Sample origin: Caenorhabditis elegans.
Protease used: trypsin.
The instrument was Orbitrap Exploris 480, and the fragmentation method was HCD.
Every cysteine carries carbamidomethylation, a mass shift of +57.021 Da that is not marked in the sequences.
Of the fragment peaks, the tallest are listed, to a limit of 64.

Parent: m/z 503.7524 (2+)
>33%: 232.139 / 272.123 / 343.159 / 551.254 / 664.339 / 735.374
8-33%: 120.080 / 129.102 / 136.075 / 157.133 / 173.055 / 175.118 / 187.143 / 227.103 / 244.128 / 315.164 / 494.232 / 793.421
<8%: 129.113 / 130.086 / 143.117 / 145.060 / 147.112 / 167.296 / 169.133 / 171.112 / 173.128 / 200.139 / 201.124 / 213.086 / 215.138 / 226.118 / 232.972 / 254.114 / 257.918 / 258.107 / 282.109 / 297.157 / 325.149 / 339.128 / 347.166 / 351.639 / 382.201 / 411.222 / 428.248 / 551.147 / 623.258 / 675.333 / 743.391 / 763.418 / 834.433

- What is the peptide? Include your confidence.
  - N(+0.98)GVAIGFDGR	98%

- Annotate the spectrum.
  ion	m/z
y1	175.12
y2	232.14
y3	347.17
y4	494.23
y5	551.25
y6	664.34
y7	735.37
y8	834.43
b2	173.06
b3	272.12
b4	343.16
b3-H2O	254.11
b4-H2O	325.15
a2	145.06
a3	244.13
a4	315.16
int. VA-CO	143.12
int. VA	171.11
imm(F)	120.08
imm(R)	129.11

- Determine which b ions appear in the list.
  b2, b3 and b4.

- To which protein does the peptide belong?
  Phosphoglucomutase-2 (pgm-2, O45934), residues 91 to 100.

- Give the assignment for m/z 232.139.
  That's y2 at m/z 232.139, in other words the last 2 residues (GR), charge 1+.

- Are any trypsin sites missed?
  Missed cleavages: none.